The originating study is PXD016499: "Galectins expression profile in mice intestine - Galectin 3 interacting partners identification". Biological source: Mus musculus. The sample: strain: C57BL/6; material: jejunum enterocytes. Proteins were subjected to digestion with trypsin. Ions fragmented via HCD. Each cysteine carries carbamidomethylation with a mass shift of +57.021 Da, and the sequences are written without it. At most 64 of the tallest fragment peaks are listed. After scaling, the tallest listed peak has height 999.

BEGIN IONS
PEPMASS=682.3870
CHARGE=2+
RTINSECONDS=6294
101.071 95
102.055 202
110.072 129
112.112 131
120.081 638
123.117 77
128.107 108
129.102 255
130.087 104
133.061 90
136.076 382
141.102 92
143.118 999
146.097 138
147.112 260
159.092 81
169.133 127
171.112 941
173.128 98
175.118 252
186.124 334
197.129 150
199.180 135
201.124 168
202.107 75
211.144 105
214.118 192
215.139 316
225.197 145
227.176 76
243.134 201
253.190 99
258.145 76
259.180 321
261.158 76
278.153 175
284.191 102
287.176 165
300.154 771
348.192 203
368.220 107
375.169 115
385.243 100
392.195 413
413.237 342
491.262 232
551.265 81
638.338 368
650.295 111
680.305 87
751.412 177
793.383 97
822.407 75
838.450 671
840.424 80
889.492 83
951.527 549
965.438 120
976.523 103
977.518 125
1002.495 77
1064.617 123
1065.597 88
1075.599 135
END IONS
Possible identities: {"GLEILSLFVNMK": "99%"}
Modified residues: none | Elemental formula: C63H106N14O17S | Error: +1.0 ppm | Bonds covered: 10 of 11 | Source protein: Apoptotic protease-activating factor 1 (Apaf1, O88879) | Residues: 291-302 | Species: Mus musculus | Measured neutral mass: 1362.759 Da | Order taken from the database: G1-L2
Peaks accounted for: 147.112 y1, 278.153 y2, 392.195 y3, 491.262 y4, 638.338 y5, 751.412 y6, 838.450 y7, 951.527 y8, 1064.617 y9, 171.112 b2, 300.154 b3, 413.237 b4, 129.102 y1-H2O, 130.087 y1-NH3, 375.169 y3-NH3, 143.118 a2, 385.243 a4, 173.128 int. LS-CO, 186.124 int. VN-CO, 199.180 int. IL-CO, 201.124 int. LS, 214.118 int. VN, 215.139 int. LE-CO, 227.176 int. IL, 243.134 int. LE, 261.158 int. LF, 348.192 int. SLF, 102.055 imm(E), 120.081 imm(F)